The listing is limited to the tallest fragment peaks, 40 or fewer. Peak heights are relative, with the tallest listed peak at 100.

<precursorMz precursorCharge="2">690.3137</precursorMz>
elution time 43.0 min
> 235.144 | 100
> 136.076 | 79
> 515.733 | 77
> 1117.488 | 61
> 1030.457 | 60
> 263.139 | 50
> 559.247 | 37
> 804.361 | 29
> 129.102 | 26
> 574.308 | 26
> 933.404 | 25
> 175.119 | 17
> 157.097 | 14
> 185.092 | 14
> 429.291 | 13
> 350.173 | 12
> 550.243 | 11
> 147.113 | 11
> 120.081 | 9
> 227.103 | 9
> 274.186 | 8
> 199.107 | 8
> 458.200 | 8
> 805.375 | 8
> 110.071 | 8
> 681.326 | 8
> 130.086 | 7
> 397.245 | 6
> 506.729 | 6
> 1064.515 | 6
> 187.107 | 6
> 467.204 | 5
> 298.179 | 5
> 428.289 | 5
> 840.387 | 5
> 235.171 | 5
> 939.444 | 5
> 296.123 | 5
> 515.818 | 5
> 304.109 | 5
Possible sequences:
* YVSPEDDYHVR [secure, 99%]
Chemical formula: C61H86N16O21
Precursor error: -1.8 ppm
Explained intensity: 83%
Bond coverage: 7 of 10
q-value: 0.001
Measured neutral mass: 1378.613 Da
Termini: one end was not made by the enzyme
Order not fixed by the main ion series: Y1-V2, Y8-H9
Fragment matches:
imm H: 110.071
imm Y: 136.076
int(SP-CO): 157.097
y1: 175.119
int(SP): 185.092
int(VS): 187.107
int(PE-CO): 199.107
int(PE): 227.103
a2: 235.144
b2: 263.139
y2: 274.186
b3: 350.173
y7-H2O²⁺: 458.200
y7²⁺: 467.204
y8-H2O²⁺: 506.729
y8²⁺: 515.733
y9-H2O²⁺: 550.243
y9²⁺: 559.247
y4: 574.308
y6: 804.361
y7: 933.404
y8: 1030.457
y9: 1117.488

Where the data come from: Sample species: Maribacter sp. MAR_2009_72. The study asks how particle-associated Maribacter strains degrade laminarin without a canonical polysaccharide utilization locus. Maribacter sp. MAR_2009_72 was grown on limiting casamino acids alone or with added laminarin, glucose or galactose, in triplicate cultures, and whole-cell proteomes were compared. Experimental condition: strain: MAR_2009_72 (DSM 29384); material: cells; medium: HaHa_100V with 0.3 g/L casamino acids; treatment: galactose; dose: 2 g/L; time: harvest at OD600 0.25. The protease used was trypsin. Acquisition details: instrument Q Exactive HF, fragmentation HCD.